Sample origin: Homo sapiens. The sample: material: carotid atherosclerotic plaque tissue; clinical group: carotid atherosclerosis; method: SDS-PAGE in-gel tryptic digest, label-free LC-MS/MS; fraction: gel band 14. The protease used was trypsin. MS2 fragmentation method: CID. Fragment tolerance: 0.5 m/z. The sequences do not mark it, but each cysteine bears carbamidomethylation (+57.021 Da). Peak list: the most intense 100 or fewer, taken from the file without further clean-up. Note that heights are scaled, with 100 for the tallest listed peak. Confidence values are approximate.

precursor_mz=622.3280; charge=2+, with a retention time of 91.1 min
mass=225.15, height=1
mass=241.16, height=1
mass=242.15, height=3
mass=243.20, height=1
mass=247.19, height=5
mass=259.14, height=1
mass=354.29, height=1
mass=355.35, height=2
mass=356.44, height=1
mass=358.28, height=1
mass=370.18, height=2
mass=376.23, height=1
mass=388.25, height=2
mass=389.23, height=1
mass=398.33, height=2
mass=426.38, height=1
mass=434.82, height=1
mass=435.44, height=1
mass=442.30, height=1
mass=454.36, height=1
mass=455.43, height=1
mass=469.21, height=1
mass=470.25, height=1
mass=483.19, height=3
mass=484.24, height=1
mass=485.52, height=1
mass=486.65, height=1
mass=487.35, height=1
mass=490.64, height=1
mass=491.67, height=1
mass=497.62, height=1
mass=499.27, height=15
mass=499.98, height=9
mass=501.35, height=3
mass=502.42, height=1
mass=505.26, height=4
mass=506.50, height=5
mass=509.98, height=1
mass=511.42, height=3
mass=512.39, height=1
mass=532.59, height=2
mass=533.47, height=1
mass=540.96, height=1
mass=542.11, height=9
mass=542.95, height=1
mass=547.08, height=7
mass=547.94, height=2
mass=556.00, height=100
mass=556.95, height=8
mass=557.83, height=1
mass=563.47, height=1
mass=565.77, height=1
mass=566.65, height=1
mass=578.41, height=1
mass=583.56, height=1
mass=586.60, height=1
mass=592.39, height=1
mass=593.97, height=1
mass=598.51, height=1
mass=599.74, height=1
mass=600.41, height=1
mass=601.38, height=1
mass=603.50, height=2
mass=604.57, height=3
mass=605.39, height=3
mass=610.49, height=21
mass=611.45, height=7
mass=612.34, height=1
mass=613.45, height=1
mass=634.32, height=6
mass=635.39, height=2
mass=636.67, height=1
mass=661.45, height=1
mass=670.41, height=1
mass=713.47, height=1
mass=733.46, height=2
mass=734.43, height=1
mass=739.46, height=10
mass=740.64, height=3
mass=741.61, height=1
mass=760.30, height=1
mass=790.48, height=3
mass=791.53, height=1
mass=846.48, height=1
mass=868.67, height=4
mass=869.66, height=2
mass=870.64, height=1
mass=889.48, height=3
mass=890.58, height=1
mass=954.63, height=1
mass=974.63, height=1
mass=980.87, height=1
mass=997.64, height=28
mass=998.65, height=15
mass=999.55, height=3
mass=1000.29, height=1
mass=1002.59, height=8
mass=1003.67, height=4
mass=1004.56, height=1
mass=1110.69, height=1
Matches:
#1 RIQLVEEELD 0.99
PTMs: none
Formula: C53H90N14O20
Explained intensity: 63%
Cleavages seen: 6 of 9
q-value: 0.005
Annotation: 556.00 = b9^2, 997.64 = b8, 610.49 = b5, 998.65 = b8 M+1, 499.27 = b8^2, 739.46 = b6, 611.45 = b5 M+1, 634.32 = y5, 247.19 = y2, 505.26 = y4, 868.67 = b7, 242.15 = a2, 740.64 = b6 M+1, 511.42 = b4, 733.46 = y6, 635.39 = y5 M+1, 869.66 = b7 M+1, 734.43 = y6 M+1